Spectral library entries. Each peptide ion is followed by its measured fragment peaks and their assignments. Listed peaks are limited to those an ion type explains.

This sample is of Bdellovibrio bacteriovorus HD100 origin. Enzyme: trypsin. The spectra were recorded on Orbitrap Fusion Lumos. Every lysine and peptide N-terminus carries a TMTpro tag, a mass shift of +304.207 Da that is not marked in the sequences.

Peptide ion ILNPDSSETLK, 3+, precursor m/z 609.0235
213.087	21 <internal PD>
217.082	3 <internal SE>
282.108	9 <internal PDS-H2O>
300.118	13 <internal PDS>
305.214	7 <intact tag>
387.150	2 <internal PDSS>
390.303	8 <a1>
418.298	31 <b1>
451.319	75 <y1>
516.191	2 <internal PDSSE>
531.382	29 <b2>
564.403	29 <y2>
617.431	5 <a3>
645.424	100 <b3>
665.451	27 <y3>
776.484	3 <y4-H2O>
794.492	6 <y4>
857.503	13 <b5>
863.512	2 <y5-H2O>
881.524	4 <y5>
944.532	6 <b6>
950.543	3 <y6-H2O>
968.557	3 <y6>
1013.555	4 <b7-H2O>
1031.571	2 <b7>
1243.638	2 <b9-H2O>
Reliability: secure

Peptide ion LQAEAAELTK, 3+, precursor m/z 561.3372
143.082	3 <internal AA>
173.092	2 <internal AE-CO>
201.087	21 <internal AE>
215.138	6 <internal LT>
272.123	9 <internal AEA>
276.688	4 <y2^2>
305.213	8 <intact tag>
324.223	4 <y3-H2O^2>
390.304	5 <a1>
418.297	29 <b1>
451.319	57 <y1>
518.361	2 <a2>
534.356	3 <y2-H2O>
546.356	55 <b2>
552.366	100 <y2>
589.399	3 <a3>
600.365	3 <b3-NH3>
617.392	55 <b3>
647.439	6 <y3-H2O>
665.450	27 <y3>
718.442	5 <a4>
729.408	2 <b4-NH3>
746.434	62 <b4>
776.477	6 <y4-H2O>
794.491	11 <y4>
799.456	2 <b5-H2O>
817.472	36 <b5>
847.514	1 <y5-H2O>
860.513	2 <a6>
865.531	4 <y5>
888.508	21 <b6>
936.566	2 <y6>
989.561	2 <a7>
1017.551	20 <b7>
Reliability: secure

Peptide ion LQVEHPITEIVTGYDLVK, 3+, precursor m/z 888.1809
110.071	19 <immonium H>
211.144	5 <internal PI>
231.097	3 <internal TE>
235.118	4 <internal HP>
294.180	6 <internal PIT-H2O>
305.214	6 <intact tag>
312.191	7 <internal PIT>
344.180	6 <internal ITE>
390.302	3 <a1>
418.298	12 <b1>
437.165	6 <internal TGYD>
441.233	25 <internal PITE>
451.319	73 <y1>
456.266	70 <b5^2>
504.792	20 <b6^2>
546.356	18 <b2>
550.387	36 <y2>
554.316	11 <internal PITEI>
561.334	40 <b7^2>
602.852	30 <b8-H2O^2>
611.857	19 <b8^2>
645.424	20 <b3>
663.470	31 <y3>
667.373	48 <b9-H2O^2>
676.378	100 <b9^2>
732.920	52 <b10^2>
774.466	76 <b4>
778.497	30 <y4>
782.455	22 <b11^2>
823.973	8 <b12-H2O^2>
824.475	10 <b12-H2O^2 iso1>
861.490	4 <b13^2>
861.991	5 <b13^2 iso1>
883.529	19 <a5>
911.524	62 <b5>
941.560	14 <y5>
998.581	35 <y6>
1000.530	7 <b15^2>
1001.035	14 <y15-NH3^2>
1081.613	3 <y7-H2O>
1099.628	42 <y7>
1121.661	4 <b7>
1198.696	21 <y8>
1311.780	5 <y9>
1440.824	3 <y10>
1464.834	3 <b10>
1541.869	6 <y11>
1752.010	3 <y13>
1753.011	4 <y13 iso1>
Reliability: secure

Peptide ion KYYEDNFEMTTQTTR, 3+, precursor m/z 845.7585
596.846	51 <b4^2>
606.321	35 <y5>
654.358	100 <b5^2>
838.405	53 <y7>
849.436	46 <b8^2>
1228.562	83 <y10>
1343.597	42 <y11>
1472.617	50 <y12>
1635.712	43 <y13>
1798.750	49 <y14>
Reliability: secure